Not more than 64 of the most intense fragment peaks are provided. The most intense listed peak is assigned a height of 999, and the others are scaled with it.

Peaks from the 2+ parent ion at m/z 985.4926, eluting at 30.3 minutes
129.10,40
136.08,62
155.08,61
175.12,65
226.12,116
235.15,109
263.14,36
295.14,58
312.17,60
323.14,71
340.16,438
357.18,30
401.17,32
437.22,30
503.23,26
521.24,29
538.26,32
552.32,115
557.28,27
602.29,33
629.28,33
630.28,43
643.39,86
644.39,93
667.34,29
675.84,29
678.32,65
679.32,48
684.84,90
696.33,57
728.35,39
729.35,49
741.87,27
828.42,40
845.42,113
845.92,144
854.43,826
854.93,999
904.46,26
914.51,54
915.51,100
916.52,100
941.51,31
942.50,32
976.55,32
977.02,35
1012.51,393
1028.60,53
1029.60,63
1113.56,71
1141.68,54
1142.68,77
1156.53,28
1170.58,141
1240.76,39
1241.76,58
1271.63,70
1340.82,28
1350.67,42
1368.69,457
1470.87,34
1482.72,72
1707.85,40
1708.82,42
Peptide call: YVPGANPTGTPTFDYTIR
P(correct): 99%
Other candidates: none found
Mods: none
Theoretical neutral mass: 1968.9581 Da
Precursor error: +6.3 ppm
Observed mass: 1968.971 Da
Fragment ions:
129.10,40 <none>
136.08,62 <Y immonium>
155.08,61 <internal PG>
175.12,65 <y1>
226.12,116 <internal PGA>
235.15,109 <a2>
263.14,36 <b2>
295.14,58 <none>
312.17,60 <none>
323.14,71 <none>
340.16,438 <internal PGAN>
357.18,30 <internal PTGT>
401.17,32 <none>
437.22,30 <internal PGANP>
503.23,26 <none>
521.24,29 <none>
538.26,32 <internal PGANPT>
552.32,115 <y4>
557.28,27 <y9^2+>
602.29,33 <b6>
629.28,33 <none>
630.28,43 <none>
643.39,86 <none>
644.39,93 <none>
667.34,29 <y5>
675.84,29 <y12-H2O^2+>
678.32,65 <none>
679.32,48 <none>
684.84,90 <y12^2+>
696.33,57 <none>
728.35,39 <none>
729.35,49 <none>
741.87,27 <y13^2+>
828.42,40 <none>
845.42,113 <y16-H2O^2+>
845.92,144 <y16-NH3^2+>
854.43,826 <y16^2+>
854.93,999 <y16^2+ isotope>
904.46,26 <none>
914.51,54 <none>
915.51,100 <none>
916.52,100 <none>
941.51,31 <none>
942.50,32 <none>
976.55,32 <none>
977.02,35 <none>
1012.51,393 <y8>
1028.60,53 <none>
1029.60,63 <none>
1113.56,71 <y9>
1141.68,54 <none>
1142.68,77 <none>
1156.53,28 <none>
1170.58,141 <y10>
1240.76,39 <none>
1241.76,58 <none>
1271.63,70 <y11>
1340.82,28 <none>
1350.67,42 <y12-H2O>
1368.69,457 <y12>
1470.87,34 <none>
1482.72,72 <y13>
1707.85,40 <y16>
1708.82,42 <none>
Apparently also in the isolation window: VGDEVEVVILGVDPDKKR/2 at m/z 984.05, with b4 401.17, b6 629.28, y5 643.39, b7 728.35, y8 914.51

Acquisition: Organisms in this study: Nitratidesulfovibrio vulgaris str. Hildenborough and Methanococcus maripaludis S2. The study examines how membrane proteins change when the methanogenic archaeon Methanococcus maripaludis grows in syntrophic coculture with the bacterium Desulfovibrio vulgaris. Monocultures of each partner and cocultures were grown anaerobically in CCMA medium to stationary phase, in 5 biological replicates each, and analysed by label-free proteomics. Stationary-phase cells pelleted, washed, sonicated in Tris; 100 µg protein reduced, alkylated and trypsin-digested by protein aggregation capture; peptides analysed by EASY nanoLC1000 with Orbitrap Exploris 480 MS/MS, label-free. Sample details: material: whole cells; medium: CCMA medium, anaerobic, 37 °C; time: stationary phase. Digest: trypsin. Fragment spectra were generated by HCD and measured on Orbitrap Exploris 480.